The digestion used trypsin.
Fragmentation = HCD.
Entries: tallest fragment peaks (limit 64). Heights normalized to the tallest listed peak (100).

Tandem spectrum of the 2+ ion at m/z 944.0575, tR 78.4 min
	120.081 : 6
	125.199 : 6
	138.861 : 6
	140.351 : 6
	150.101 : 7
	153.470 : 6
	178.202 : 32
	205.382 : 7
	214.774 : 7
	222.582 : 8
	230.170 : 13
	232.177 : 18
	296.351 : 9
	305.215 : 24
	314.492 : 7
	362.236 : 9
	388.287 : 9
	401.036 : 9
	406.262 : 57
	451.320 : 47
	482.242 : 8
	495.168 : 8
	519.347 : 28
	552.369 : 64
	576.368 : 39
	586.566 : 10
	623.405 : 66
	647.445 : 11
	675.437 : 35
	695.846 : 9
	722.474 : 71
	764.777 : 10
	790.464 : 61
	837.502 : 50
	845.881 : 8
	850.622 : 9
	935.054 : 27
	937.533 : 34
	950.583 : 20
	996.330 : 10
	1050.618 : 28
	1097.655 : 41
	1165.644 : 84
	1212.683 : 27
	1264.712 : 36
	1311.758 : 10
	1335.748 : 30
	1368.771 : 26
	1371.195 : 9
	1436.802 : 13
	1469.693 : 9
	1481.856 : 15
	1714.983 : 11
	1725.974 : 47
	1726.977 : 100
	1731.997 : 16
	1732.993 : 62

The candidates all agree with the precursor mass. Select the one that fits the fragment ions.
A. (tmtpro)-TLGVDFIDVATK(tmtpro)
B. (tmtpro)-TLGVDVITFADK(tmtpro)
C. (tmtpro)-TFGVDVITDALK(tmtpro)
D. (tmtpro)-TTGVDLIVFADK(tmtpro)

The peptide is (tmtpro)-TLGVDFIDVATK(tmtpro) (A).

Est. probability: 0.99
Fragment matches: 120.08 (F immonium); 305.22 (whole tag); 406.26 (b1); 451.32 (y1); 519.35 (b2); 552.37 (y2); 576.37 (b3); 623.41 (y3); 647.45 (a4); 675.44 (b4); 722.47 (y4); 790.46 (b5); 837.50 (y5); 935.05 (precursor-H2O^2+); 937.53 (b6); 950.58 (y6); 1050.62 (b7); 1097.66 (y7); 1165.64 (b8); 1212.68 (y8); 1264.71 (b9); 1311.76 (y9); 1335.75 (b10); 1368.77 (y10); 1436.80 (b11); 1481.86 (y11)